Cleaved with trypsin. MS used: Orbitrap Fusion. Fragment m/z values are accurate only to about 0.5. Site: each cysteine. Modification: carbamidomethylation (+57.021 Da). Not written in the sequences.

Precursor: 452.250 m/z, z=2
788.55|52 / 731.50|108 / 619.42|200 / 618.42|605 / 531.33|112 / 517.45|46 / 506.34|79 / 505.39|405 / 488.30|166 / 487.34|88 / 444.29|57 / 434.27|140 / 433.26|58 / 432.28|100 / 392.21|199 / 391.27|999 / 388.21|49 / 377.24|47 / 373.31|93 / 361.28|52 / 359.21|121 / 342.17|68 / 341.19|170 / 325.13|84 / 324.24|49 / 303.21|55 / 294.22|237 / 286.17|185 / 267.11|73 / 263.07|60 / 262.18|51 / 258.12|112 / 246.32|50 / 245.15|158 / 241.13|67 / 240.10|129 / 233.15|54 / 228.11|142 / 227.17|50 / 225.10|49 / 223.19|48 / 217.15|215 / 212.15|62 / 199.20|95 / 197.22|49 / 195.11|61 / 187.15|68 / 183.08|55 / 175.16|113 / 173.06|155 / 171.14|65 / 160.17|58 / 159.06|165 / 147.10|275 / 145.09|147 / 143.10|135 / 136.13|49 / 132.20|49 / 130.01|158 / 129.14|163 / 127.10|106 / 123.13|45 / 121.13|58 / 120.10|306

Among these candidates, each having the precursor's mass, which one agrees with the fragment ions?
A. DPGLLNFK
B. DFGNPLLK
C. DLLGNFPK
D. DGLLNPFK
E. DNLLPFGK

The answer is D.

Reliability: 99%
Fragment matches: y3 391.27; y5 618.42; y4 505.39; imm(F) 120.10; y1 147.10; y2 294.22; y5 iso1 619.42; y3 iso1 392.21; b3 286.17; y4-NH3 488.30; y1-H2O 129.14; b2 173.06; a2 145.09; a3 258.12; y6 731.50; y3-H2O 373.31; y4-H2O 487.34; y4 iso1 506.34; y7 788.55